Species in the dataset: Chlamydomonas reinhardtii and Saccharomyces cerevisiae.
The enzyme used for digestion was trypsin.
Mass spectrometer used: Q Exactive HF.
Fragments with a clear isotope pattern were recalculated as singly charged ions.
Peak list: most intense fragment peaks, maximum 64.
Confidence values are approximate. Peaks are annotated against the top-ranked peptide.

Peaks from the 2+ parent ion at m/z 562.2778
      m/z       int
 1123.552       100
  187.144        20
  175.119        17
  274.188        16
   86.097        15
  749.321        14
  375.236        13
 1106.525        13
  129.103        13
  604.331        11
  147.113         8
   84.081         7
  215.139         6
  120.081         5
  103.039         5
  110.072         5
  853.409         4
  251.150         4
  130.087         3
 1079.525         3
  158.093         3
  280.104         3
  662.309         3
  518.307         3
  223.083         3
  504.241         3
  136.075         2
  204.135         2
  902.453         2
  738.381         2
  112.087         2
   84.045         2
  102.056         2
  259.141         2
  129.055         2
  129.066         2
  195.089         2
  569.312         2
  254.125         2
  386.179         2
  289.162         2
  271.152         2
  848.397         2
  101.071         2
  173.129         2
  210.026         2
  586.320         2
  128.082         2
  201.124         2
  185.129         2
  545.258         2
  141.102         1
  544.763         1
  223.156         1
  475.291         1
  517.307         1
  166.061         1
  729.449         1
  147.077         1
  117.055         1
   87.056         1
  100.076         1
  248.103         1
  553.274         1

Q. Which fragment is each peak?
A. y1 at 175.119 | y3 at 375.236 | y6 at 738.381 | y7 at 853.409 | b2 at 271.152 | b3 at 386.179 | b6 at 749.321 | b7 at 848.397 | y1-17 at 158.093 | y2-17 at 259.141 | b2-17 at 254.125 | a1 at 87.056 | prec-18(2+) at 553.274 | prec at 1123.552 | immonium R-17 at 112.087 | immonium F at 120.081

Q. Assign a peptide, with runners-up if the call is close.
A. NRDFTDVTR
Estimated confidence: almost certain

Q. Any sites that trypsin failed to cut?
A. The missed-cleavage count is 1, with no cut after R2.